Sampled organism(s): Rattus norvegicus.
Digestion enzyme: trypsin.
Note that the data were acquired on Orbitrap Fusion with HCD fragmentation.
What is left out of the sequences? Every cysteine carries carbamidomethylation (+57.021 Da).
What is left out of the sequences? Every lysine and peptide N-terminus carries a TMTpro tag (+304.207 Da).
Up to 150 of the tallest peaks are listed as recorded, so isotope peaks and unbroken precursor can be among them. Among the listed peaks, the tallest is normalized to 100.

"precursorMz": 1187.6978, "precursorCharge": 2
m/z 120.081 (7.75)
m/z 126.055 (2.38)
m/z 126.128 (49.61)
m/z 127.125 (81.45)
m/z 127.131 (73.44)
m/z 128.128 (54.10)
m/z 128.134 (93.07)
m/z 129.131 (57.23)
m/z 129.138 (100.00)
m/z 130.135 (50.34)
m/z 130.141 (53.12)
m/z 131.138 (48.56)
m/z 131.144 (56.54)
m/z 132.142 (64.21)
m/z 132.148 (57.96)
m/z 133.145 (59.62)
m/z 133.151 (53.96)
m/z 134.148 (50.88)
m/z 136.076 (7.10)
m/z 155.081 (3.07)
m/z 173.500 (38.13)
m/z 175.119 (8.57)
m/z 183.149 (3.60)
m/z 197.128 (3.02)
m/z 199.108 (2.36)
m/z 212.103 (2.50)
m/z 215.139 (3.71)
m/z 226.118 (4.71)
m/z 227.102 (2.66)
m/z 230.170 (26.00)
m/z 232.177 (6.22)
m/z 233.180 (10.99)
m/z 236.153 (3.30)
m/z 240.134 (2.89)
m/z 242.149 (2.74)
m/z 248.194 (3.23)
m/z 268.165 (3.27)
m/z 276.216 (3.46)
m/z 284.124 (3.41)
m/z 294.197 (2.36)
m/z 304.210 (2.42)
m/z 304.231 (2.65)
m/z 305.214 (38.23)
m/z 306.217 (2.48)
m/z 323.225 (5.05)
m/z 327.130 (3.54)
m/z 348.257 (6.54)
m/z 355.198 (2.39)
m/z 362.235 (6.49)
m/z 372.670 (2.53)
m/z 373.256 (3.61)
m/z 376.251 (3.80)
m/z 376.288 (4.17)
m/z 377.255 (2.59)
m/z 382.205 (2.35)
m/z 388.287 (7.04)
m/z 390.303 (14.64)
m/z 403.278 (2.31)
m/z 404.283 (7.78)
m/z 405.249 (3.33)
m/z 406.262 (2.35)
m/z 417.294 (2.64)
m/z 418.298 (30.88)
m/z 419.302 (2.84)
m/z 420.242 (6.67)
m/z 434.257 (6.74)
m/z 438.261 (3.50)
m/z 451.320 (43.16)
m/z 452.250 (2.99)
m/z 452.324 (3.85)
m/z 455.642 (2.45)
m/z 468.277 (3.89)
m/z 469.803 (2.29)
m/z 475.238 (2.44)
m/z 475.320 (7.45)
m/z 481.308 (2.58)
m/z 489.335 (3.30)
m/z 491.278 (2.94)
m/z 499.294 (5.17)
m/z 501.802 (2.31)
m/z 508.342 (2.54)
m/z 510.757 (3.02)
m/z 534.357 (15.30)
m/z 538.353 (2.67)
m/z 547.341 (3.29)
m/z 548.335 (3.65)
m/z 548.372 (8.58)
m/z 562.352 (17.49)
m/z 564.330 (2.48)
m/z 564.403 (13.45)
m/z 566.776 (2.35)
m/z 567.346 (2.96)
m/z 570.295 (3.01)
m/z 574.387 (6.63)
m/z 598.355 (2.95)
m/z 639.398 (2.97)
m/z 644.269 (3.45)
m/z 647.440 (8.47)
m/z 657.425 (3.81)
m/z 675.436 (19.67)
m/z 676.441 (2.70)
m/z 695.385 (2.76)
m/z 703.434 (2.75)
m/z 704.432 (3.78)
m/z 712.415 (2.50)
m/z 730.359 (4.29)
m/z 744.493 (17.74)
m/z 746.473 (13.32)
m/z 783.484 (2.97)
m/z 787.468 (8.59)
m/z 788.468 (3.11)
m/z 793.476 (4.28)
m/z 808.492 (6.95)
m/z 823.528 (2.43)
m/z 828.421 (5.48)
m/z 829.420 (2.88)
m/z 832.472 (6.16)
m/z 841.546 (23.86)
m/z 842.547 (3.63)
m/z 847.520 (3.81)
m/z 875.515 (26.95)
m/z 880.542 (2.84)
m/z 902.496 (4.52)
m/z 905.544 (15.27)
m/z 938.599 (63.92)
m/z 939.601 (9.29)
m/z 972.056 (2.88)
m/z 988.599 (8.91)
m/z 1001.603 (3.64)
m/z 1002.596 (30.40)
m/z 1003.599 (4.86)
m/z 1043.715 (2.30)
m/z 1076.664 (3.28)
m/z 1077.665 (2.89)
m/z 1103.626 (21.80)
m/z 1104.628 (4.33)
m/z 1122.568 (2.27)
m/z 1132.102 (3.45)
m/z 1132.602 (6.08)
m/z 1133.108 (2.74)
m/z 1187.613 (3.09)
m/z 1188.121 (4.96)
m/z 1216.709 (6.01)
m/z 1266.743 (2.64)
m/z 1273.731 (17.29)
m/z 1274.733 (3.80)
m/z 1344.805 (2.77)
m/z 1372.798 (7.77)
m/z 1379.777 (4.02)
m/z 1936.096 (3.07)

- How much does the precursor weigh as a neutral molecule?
  2373.381 Da, i.e. (m/z − 1.00728) × 2.

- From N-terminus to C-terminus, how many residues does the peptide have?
  17 residues long.

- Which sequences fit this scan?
  LGSIAEIDLGVPPPIM[Oxidation]K, probability 0.99

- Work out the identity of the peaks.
  126.128: reporter ion, 127.125: reporter ion, 127.131: reporter ion, 128.128: reporter ion, 128.134: reporter ion, 129.131: reporter ion, 129.138: reporter ion, 130.135: reporter ion, 130.141: reporter ion, 131.138: reporter ion, 131.144: reporter ion, 132.142: reporter ion, 132.148: reporter ion, 133.145: reporter ion, 133.151: reporter ion, 134.148: reporter ion, 305.214: tag ion, 306.217: tag ion+i, 390.303: a1, 405.249: int PPPI, 418.298: b1, 419.302: b1+i, 451.320: y1, 452.324: y1+i, 475.320: b2, 534.357: a3, 562.352: b3, 598.355: y2, 647.440: a4, 657.425: b4-H2O, 675.436: b4, 676.441: b4+i, 744.493: y4-CH4SO, 746.473: b5, 808.492: y4, 841.546: y5-CH4SO, 842.547: y5-CH4SO+i, 847.520: a6, 875.515: b6, 905.544: y5, 938.599: y6-CH4SO, 939.601: y6-CH4SO+i, 988.599: b7, 1002.596: y6, 1003.599: y6+i, 1103.626: b8, 1104.628: b8+i, 1216.709: b9, 1273.731: b10, 1274.733: b10+i, 1344.805: a11, 1372.798: b11